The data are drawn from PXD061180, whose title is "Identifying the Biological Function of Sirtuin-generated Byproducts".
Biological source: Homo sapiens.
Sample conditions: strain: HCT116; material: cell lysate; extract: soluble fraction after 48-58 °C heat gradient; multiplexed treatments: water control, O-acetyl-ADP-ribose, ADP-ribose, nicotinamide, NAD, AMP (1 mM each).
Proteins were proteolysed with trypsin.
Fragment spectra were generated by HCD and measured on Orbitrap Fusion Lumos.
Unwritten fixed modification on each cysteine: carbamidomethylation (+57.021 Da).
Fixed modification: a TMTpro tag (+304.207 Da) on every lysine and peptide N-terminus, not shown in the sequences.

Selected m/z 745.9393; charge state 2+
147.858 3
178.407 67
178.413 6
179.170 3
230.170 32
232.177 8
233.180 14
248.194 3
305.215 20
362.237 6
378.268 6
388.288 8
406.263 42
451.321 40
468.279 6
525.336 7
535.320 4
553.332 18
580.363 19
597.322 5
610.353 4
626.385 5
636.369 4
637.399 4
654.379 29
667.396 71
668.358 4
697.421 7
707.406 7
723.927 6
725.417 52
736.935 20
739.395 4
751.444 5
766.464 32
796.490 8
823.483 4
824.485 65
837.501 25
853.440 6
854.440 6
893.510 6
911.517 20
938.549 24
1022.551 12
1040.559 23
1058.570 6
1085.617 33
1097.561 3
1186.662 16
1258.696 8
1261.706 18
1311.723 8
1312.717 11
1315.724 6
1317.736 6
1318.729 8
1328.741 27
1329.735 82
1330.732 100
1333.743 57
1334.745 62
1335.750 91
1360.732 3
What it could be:
* TFTAVSEK (prob. 0.99)
Mass error: +0.2 ppm; Matched intensity: 46%; Backbone bonds with an ion: 7 of 7; Protein match: Bleomycin hydrolase (BLMH, Q13867); Observed mass: 1489.864 Da; Specificity: one end was not made by the enzyme
Peak annotations:
147.858 3 = n/a
178.407 67 = n/a
178.413 6 = n/a
179.170 3 = n/a
230.170 32 = n/a
232.177 8 = n/a
233.180 14 = n/a
248.194 3 = n/a
305.215 20 = tag ion
362.237 6 = n/a
378.268 6 = a(1)
388.288 8 = n/a
406.263 42 = b(1)
451.321 40 = y(1)
468.279 6 = n/a
525.336 7 = a(2)
535.320 4 = b(2)-H2O
553.332 18 = b(2)
580.363 19 = y(2)
597.322 5 = n/a
610.353 4 = n/a
626.385 5 = a(3)
636.369 4 = b(3)-H2O
637.399 4 = n/a
654.379 29 = b(3)
667.396 71 = y(3)
668.358 4 = n/a
697.421 7 = a(4)
707.406 7 = b(4)-H2O
723.927 6 = n/a
725.417 52 = b(4)
736.935 20 = prec-H2O^2
739.395 4 = n/a
751.444 5 = n/a
766.464 32 = y(4)
796.490 8 = a(5)
823.483 4 = n/a
824.485 65 = b(5)
837.501 25 = y(5)
853.440 6 = n/a
854.440 6 = n/a
893.510 6 = b(6)-H2O
911.517 20 = b(6)
938.549 24 = y(6)
1022.551 12 = b(7)-H2O
1040.559 23 = b(7)
1058.570 6 = n/a
1085.617 33 = y(7)
1097.561 3 = n/a
1186.662 16 = n/a
1258.696 8 = n/a
1261.706 18 = n/a
1311.723 8 = n/a
1312.717 11 = n/a
1315.724 6 = n/a
1317.736 6 = n/a
1318.729 8 = n/a
1328.741 27 = n/a
1329.735 82 = n/a
1330.732 100 = n/a
1333.743 57 = n/a
1334.745 62 = n/a
1335.750 91 = n/a
1360.732 3 = n/a